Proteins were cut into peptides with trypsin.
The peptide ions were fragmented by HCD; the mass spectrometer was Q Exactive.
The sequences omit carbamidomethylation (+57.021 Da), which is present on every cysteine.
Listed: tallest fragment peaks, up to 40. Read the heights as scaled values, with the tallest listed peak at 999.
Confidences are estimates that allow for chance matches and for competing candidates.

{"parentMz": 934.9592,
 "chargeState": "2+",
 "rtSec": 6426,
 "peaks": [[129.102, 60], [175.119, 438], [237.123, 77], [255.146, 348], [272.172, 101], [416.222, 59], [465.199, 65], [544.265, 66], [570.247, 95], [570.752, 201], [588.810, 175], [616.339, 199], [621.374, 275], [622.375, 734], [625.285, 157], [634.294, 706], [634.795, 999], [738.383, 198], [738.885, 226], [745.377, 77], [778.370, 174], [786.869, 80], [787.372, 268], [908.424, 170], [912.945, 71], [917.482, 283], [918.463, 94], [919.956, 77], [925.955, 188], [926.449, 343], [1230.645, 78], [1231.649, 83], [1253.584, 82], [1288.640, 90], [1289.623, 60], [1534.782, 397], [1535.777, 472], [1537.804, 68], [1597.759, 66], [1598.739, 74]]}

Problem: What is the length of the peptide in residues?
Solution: The peptide is 16 residues long.

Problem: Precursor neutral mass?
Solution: The m/z less the proton mass (1.00728), all multiplied by 2, is 1867.904 Da.

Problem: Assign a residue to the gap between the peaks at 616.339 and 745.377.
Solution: The spacing of 129.038 matches glutamate (E), whose residue mass is 129.043.

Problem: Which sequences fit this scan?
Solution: {"YTEAVEQFRESIGSPR": "confident"}

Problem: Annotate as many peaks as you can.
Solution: 175.119 is y1 | 255.146 is y2-NH3 | 926.449 is prec-NH3^2 | 738.885 is y13^2 M+1 | 616.339 is y6 | 738.383 is y13^2 | 925.955 is prec-H2O^2 | 588.810 is y10^2 | 272.172 is y2 | 1288.640 is y11-NH3 | 1253.584 is b10 | 237.123 is a2 | 745.377 is y7 | 1597.759 is b14 | 465.199 is b4 | 416.222 is y4